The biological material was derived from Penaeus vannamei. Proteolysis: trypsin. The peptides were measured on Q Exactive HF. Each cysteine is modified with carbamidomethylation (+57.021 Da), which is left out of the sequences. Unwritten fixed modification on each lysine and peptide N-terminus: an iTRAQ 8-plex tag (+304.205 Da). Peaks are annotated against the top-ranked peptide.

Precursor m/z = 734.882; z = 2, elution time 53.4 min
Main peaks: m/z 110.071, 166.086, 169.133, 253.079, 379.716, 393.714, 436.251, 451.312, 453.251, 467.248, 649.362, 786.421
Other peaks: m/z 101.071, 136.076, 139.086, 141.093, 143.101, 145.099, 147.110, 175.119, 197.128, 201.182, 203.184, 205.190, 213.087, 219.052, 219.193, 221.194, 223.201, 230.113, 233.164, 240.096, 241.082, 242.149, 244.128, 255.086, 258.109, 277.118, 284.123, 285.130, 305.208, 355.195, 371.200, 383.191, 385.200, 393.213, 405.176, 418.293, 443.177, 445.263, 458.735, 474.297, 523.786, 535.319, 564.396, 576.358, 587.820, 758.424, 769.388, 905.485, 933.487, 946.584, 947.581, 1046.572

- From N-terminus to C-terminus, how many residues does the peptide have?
  Length: 9 residues.

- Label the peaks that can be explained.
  [(393.714, "b4++"), (649.362, "b3"), (110.071, "Imm-H"), (467.248, "b5++"), (786.421, "b4"), (166.086, "y1"), (436.251, "b1"), (405.176, "y3-H2O"), (535.319, "b2"), (523.786, "b6++"), (277.118, "y2-H2O"), (933.487, "b5"), (758.424, "a4"), (258.109, "QE internal"), (242.149, "IQ internal"), (101.071, "Imm-Q"), (587.820, "b7++"), (385.200, "b4-NH3++"), (458.735, "b5-NH3++"), (769.388, "b4-NH3"), (240.096, "QE-H2O internal"), (1046.572, "b6"), (230.113, "QE-CO internal")]

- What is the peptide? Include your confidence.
  MVNHFIQEF
Assignment confidence: confident, 99%

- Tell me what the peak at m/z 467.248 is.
  m/z: 467.248 | Ion: b5++ | Description: the first 5 residues (MVNHF), charge 2+

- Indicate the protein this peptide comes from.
  Heat shock 70 kDa protein cognate 4 (C7M84_020402, A0A423SC79), residues 259 to 267; number of other genes with the same peptide: 1.